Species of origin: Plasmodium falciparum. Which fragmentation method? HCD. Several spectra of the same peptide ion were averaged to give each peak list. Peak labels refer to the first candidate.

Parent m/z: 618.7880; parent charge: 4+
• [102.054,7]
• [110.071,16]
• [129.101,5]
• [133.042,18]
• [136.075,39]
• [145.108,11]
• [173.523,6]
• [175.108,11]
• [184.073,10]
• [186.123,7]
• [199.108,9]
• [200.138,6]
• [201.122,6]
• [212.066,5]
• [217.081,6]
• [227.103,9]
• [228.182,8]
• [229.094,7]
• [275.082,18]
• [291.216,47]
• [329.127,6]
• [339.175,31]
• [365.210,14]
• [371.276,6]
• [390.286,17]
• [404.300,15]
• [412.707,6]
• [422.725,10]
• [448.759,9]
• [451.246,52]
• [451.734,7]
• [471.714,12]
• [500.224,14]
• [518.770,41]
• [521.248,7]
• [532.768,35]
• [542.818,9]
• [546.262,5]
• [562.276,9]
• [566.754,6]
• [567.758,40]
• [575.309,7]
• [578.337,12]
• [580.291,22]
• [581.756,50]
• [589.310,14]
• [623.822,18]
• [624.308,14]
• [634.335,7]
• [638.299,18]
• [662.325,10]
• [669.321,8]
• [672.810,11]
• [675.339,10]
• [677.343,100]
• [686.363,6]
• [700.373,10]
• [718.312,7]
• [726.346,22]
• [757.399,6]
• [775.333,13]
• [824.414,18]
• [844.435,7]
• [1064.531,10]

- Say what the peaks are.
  {"Imm-E": 102.054, "Imm-C(cam)": 133.042, "Imm-Y": 136.075, "tag ion": 145.108, "int. PE-28": 199.108, "int. PE": 227.103, "int. C(cam)N": 275.082, "y1": 291.216, "y4^2": 339.175, "b4-98^2": 365.210, "y5^2": 412.707, "b5-98^2": 422.725, "y2": 451.246, "b5^2": 471.714, "b6^2": 500.224, "b7-98^2": 532.768, "y3-18": 562.276, "y3": 580.291, "b7^2": 581.756, "b8-98^2": 589.310, "b8^2": 638.299, "b9-98^2": 669.321, "y4": 677.343, "b9^2": 718.312, "b10-98^2": 726.346, "b10^2": 775.333, "y5": 824.414, "b5-98": 844.435, "b7-98": 1064.531}

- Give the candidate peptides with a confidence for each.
  (itraq4)-NK(itraq4)S(ph)EDGYIC(cam)NVFPEC(cam)K(itraq4)
Certainty: 99%
Not ruled out: none found